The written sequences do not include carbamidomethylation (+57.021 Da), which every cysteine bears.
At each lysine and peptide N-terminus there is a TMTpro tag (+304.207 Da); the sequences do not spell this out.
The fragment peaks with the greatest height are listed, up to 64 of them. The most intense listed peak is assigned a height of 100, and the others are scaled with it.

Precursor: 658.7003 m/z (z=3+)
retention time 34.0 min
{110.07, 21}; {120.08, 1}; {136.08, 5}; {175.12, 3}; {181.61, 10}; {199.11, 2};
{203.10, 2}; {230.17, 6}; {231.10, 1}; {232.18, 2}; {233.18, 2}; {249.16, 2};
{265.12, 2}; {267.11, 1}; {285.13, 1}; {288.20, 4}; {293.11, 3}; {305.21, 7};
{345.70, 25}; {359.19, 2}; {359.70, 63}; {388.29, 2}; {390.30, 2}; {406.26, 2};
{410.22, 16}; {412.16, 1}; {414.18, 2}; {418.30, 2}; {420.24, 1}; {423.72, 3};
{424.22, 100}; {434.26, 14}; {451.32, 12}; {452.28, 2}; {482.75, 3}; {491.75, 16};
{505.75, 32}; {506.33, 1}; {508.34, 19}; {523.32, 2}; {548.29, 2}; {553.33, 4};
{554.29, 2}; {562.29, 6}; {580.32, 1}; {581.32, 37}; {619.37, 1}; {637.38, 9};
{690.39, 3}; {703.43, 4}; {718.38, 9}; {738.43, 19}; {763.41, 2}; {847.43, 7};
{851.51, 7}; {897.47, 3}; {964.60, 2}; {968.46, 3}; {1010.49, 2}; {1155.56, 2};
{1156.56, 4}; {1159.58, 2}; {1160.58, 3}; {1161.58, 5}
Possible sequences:
* EFHEYLITEGK [99%]
Elemental formula: C79[13C]14H142N16[15N]4O26
Intensity explained: 74%
Bonds covered: 10 of 10
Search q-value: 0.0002
From protein: tRNA dimethylallyltransferase (TRIT1, Q9H3H1)
Residues: 287-297
Species: Homo sapiens
Fragment ions: 451.32 is y1; 508.34 is y2; 637.38 is y3; 738.43 is y4; 851.51 is y5; 964.60 is y6; 434.26 is b1; 581.32 is b2; 718.38 is b3; 359.70 is b3++; 847.43 is b4; 424.22 is b4++; 1010.49 is b5; 505.75 is b5++; 562.29 is b6++; 619.37 is y3-H2O; 406.26 is a1; 553.33 is a2; 690.39 is a3; 203.10 is int TE-CO; 231.10 is int TE; 265.12 is int EY-CO; 267.11 is int HE; 285.13 is int FH; 293.11 is int EY; 414.18 is int FHE; 110.07 is imm H; 120.08 is imm F; 136.08 is imm Y; 305.21 is intact tag

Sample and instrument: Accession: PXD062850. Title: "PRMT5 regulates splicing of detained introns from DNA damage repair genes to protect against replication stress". Species sampled: Homo sapiens. The sample: material: Merkel cell carcinoma cells. The protein sample was treated with trypsin for digestion. The measurements used Orbitrap Eclipse as the mass spectrometer and HCD for fragmentation.